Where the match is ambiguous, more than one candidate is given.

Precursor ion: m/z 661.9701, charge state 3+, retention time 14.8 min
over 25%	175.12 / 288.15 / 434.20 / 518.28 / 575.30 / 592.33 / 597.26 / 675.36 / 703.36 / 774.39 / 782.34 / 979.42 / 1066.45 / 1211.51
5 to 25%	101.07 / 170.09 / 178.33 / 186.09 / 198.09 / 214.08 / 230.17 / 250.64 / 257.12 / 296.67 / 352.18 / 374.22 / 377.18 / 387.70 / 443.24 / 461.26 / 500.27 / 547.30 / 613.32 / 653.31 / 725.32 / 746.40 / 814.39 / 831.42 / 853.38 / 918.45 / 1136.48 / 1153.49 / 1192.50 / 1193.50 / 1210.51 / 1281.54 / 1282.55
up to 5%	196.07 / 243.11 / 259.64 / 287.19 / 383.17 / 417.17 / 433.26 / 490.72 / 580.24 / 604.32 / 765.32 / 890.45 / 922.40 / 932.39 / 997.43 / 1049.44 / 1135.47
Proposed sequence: (tmt)-GSSGGQAGSSGS(-h2o)AGQYGSDR
Estimated confidence: likely
Also possible: (tmt)-GSSGGQAGSS(-h2o)GSAGQYGSDR [unlikely]
Too few site-determining ions to place the modification firmly.
From protein: Myozenin-1 (Myoz1, Q9JK37)
Explained peaks (first sequence): {"y1": 175.12, "y3": 377.18, "y4": 434.20, "y5": 597.26, "y6": 725.32, "y7": 782.34, "y8": 853.38, "y9": 922.40, "y10": 979.42, "y11": 1066.45, "y12": 1153.49, "y13": 1210.51, "y14": 1281.54, "b1": 287.19, "b2": 374.22, "b3": 461.26, "b4": 518.28, "b5": 575.30, "b6": 703.36, "b7": 774.39, "b8": 831.42, "b9": 918.45, "y4-NH3": 417.17, "y5-NH3": 580.24, "y7-NH3": 765.32, "y12-H2O": 1135.47, "y13-H2O": 1192.50, "b3-H2O": 443.24, "b4-H2O": 500.27, "b8-NH3": 814.39, "a3": 433.26, "a5": 547.30, "a6": 675.36, "a7": 746.40, "a9": 890.45, "internal-GQ": 186.09, "internal-SGS(-h2o)-H2O": 196.07, "internal-GS(-h2o)A": 198.09, "internal-SGS(-h2o)": 214.08, "internal-GGQ": 243.11, "internal-GQA": 257.12, "imm(Q)": 101.07, "tag ion": 230.17, "y12-H2O isotope": 1136.48, "y13-H2O isotope": 1193.50, "y13 isotope": 1211.51, "y14 isotope": 1282.55}

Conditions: The analysed material came from Mus musculus. Conditions of this sample: strain: C57BL/6J; material: quadriceps muscle; extract: TiO2 phosphopeptide enrichment (acetyl-lysine flow-through); sex: male; mixed groups: young, aged, aged + Corylin, pooled reference. The proteins had been digested by trypsin. The experiment used Orbitrap Fusion Lumos as its mass spectrometer.